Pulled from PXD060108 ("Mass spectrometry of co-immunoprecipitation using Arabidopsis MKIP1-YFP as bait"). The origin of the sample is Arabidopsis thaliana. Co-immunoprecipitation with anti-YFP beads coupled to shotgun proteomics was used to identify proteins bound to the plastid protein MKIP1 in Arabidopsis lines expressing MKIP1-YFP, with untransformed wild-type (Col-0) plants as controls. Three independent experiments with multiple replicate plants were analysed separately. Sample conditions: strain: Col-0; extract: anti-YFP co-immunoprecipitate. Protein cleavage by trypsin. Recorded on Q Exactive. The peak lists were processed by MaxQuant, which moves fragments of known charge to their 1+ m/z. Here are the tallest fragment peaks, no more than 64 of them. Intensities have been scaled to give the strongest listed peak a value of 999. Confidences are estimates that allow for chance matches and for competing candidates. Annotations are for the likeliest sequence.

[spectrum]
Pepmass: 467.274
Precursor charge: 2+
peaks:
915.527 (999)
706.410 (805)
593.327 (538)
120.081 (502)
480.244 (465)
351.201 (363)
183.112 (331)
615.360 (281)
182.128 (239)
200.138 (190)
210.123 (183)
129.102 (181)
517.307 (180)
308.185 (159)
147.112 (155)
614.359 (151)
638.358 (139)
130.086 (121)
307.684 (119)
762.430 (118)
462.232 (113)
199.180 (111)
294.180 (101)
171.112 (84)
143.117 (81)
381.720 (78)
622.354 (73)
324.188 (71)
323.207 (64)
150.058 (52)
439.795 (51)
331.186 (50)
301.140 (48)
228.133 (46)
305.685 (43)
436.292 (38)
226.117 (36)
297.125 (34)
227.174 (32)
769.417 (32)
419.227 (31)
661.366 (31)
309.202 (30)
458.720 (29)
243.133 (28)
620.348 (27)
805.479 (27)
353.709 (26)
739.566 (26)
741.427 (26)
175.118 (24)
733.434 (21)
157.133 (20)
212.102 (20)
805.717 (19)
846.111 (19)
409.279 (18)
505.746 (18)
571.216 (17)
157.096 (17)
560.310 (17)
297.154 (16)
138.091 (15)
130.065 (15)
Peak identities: {"imm. F": 120.081, "y1-H2O": 129.102, "y1-NH3": 130.086, "y1": 147.112, "internal II-CO": 199.180, "a2": 200.138, "b2-H2O": 210.123, "internal II": 227.174, "b2": 228.133, "internal IE": 243.133, "y2": 294.180, "b3-H2O": 323.207, "b3-NH3": 324.188, "y3": 351.201, "y6++": 353.709, "b4-H2O": 436.292, "y4-H2O": 462.232, "y4": 480.244, "y5": 593.327, "b6-H2O": 622.354, "y6": 706.410, "b7-H2O": 769.417, "y7": 805.479}
Assignment: QVIIEGFK, very strong
Intensity explained: 53%
Backbone bonds with an ion: 7 of 7
Observed mass: 932.533 Da